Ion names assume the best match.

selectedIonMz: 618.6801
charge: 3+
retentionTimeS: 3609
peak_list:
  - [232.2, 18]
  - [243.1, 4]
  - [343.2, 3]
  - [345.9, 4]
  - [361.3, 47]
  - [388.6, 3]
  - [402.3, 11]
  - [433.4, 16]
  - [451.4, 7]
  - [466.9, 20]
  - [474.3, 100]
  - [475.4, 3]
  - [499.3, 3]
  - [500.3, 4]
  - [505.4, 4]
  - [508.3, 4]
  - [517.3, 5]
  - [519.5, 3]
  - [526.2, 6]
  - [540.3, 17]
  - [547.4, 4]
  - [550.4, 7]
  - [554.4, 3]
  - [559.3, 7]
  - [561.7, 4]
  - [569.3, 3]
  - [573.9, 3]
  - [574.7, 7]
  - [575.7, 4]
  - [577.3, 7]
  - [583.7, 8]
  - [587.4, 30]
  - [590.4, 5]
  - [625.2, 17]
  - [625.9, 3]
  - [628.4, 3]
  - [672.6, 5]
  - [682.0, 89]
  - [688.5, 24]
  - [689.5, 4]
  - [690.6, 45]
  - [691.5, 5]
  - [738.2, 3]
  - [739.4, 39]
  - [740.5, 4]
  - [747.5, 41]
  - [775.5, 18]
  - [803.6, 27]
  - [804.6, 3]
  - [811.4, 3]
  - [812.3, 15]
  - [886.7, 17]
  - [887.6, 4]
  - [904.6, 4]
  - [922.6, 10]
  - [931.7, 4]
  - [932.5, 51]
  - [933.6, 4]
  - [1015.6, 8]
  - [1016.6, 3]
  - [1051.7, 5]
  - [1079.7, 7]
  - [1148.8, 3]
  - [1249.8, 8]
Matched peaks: y2+ 232.2; y3-H2O+ 343.2; y3+ 361.3; b5++ 402.3; b1+ 433.4; b6++ 466.9; y4+ 474.3; y4+ isotope 475.4; b7++ 540.3; b3-H2O+ 559.3; y5-H2O+ 569.3; b3+ 577.3; y5+ 587.4; b9-H2O++ 625.2; b10-H2O++ 682.0; y6+ 688.5; y6+ isotope 689.5; b4+ 690.6; b4+ isotope 691.5; b11++ 747.5; y7+ 775.5; b5+ 803.6; b5+ isotope 804.6; b12++ 812.3; y8+ 922.6; b6+ 932.5; b6+ isotope 933.6; b7+ 1079.7; b9-H2O+ 1249.8
Best match: [iTRAQ8plex]-QGSLIEFSTILEGR (99%)
Modified residues: an iTRAQ 8-plex tag on the N-terminus
Calculated mass: 1853.0201 Da
Share of listed intensity explained: 77%
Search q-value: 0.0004
Neutral mass: 1853.018 Da

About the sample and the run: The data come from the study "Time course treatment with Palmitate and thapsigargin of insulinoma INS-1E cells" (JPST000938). Sample origin: Rattus rattus. The protein sample was treated with trypsin for digestion. Fragmentation by CID; spectra measured on LTQ Orbitrap Velos. Fragment tolerance: 0.5 m/z.